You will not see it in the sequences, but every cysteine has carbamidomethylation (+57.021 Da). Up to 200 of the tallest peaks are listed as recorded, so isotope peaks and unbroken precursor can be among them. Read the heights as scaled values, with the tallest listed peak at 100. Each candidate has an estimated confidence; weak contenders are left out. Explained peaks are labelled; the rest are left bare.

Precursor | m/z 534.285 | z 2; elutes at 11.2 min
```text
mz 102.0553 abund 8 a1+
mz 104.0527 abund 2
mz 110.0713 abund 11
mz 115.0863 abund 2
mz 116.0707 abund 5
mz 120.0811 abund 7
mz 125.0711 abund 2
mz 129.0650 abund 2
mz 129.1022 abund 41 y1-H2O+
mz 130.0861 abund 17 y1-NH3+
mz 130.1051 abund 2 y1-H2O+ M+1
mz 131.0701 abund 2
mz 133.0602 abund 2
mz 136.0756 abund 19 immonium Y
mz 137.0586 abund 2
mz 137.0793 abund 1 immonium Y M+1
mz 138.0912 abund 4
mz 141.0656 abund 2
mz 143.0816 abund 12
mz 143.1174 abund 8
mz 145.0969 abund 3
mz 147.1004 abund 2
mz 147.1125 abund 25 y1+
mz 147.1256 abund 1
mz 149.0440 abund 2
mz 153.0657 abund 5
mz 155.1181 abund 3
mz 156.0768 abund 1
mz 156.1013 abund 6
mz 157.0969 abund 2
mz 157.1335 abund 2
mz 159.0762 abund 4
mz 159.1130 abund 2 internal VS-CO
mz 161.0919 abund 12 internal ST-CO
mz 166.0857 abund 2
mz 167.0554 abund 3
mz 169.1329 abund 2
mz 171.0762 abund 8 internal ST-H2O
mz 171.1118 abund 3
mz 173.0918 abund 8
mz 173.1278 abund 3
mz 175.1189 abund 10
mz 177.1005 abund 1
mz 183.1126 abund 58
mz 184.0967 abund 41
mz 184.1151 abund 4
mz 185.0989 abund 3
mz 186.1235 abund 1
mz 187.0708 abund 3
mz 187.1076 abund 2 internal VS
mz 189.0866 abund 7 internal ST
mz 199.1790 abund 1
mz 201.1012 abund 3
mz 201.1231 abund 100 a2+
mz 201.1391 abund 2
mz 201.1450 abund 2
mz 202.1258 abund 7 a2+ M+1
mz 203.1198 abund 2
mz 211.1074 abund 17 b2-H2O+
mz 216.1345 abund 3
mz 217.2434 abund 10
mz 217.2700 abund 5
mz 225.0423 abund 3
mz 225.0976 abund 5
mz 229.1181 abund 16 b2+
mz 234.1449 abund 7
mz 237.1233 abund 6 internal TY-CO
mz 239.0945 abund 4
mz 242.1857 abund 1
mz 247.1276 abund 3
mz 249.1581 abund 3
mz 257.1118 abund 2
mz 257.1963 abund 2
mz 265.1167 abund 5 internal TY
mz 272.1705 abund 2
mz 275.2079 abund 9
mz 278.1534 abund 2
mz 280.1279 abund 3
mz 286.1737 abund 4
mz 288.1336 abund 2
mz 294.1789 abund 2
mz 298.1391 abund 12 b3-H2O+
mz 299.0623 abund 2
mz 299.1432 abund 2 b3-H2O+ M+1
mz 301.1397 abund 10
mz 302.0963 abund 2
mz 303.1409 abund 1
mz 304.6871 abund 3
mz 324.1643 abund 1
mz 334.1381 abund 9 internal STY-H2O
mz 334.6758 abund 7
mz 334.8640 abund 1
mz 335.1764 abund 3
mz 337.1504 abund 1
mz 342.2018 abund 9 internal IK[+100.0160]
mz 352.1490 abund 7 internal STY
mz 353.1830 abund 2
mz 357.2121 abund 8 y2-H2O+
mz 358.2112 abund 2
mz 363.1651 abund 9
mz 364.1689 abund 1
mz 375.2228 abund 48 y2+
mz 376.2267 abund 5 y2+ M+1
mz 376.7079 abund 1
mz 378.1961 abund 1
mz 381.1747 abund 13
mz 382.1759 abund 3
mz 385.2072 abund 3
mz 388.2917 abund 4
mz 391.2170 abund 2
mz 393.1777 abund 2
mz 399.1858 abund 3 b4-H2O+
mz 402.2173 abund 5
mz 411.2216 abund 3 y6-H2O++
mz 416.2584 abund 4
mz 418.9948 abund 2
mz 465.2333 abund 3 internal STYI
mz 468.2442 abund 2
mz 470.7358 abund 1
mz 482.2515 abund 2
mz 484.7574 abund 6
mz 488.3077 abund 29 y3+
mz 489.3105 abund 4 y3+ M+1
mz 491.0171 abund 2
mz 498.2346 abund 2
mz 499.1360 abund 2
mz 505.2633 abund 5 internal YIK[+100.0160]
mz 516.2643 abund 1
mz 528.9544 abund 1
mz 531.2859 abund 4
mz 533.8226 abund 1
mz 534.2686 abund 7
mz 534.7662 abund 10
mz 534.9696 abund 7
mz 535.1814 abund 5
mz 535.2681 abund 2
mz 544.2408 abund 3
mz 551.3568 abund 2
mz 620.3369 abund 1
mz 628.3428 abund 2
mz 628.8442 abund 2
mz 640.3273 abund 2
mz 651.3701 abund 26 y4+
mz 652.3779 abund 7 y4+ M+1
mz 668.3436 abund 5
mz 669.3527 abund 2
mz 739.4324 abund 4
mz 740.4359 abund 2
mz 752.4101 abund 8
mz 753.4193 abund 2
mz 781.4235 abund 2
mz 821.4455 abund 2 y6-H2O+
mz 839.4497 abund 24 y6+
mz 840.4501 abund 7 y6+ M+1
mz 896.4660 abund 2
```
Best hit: EVSTYIK[+100.0160]K
P(correct): 99%
PTMs: succinylation on K7; Molecular formula: C48H78N10O17; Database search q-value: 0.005; Species: Mus musculus; Residues whose order the peaks leave open: E1-V2, S3-T4

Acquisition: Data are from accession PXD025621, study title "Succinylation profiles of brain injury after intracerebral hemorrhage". This one is from Mus musculus. Sample conditions: strain: C57BL/6; material: brain tissue; treatment: sham (saline injection); time: 3 days after surgery; extract: succinyllysine-enriched peptides. The digesting enzyme was trypsin. The fragmentation method was HCD, and the measurements were made on Q Exactive HF.